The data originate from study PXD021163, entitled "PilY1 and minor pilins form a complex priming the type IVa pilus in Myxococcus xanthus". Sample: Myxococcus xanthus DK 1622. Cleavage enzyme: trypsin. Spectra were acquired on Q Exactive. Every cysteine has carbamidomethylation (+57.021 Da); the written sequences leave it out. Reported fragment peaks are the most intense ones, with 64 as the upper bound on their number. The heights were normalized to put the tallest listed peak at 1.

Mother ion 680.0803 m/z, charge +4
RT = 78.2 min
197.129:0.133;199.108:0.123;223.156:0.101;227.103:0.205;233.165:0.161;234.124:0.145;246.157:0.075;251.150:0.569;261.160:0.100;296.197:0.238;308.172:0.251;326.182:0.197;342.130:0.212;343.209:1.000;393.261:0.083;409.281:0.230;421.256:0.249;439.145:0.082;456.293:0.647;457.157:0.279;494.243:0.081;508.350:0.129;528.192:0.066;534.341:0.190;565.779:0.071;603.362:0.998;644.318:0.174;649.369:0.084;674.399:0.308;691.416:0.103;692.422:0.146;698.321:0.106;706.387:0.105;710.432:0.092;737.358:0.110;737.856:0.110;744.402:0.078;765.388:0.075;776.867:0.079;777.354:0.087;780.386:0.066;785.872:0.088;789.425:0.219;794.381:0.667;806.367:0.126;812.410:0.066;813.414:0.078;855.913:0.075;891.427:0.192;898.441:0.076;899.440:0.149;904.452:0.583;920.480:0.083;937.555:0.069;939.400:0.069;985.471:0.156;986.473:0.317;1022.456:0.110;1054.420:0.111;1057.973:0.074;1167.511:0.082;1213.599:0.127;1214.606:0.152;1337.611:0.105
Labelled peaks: 199.108 internal PE-CO | 223.156 a2 | 227.103 internal PE | 233.165 internal FL-CO | 246.157 y2 | 251.150 b2 | 261.160 internal FL | 308.172 b3 | 326.182 y3-NH3 | 342.130 internal PED | 343.209 y3 | 393.261 a4 | 421.256 b4 | 456.293 y4 | 457.157 internal PEDD | 528.192 internal PEDDA | 534.341 b5 | 565.779 y10(2+) | 603.362 y5 | 644.318 b12(2+) | 649.369 b6 | 674.399 y6 | 706.387 b7 | 737.358 b13(2+) | 737.856 b13(2+) isotope | 785.872 b14-NH3(2+) | 789.425 y7 | 794.381 b14(2+) | 904.452 y8 | 920.480 b9 | 1022.456 b18(2+) | 1057.973 b19(2+)
Best match: LHGILN(deam)GVDTHEWNPEDDAFLPAR (confidence 0.99)
Modified residues: deamidation on N6
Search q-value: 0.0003
Protein: Glycogen synthase (glgA, Q1DCS0)
Protein positions: 247-270
Organism: Myxococcus xanthus
Residues whose order the peaks leave open: L1-H2, V8-D9, T10-E12, P15-E16, A23-R24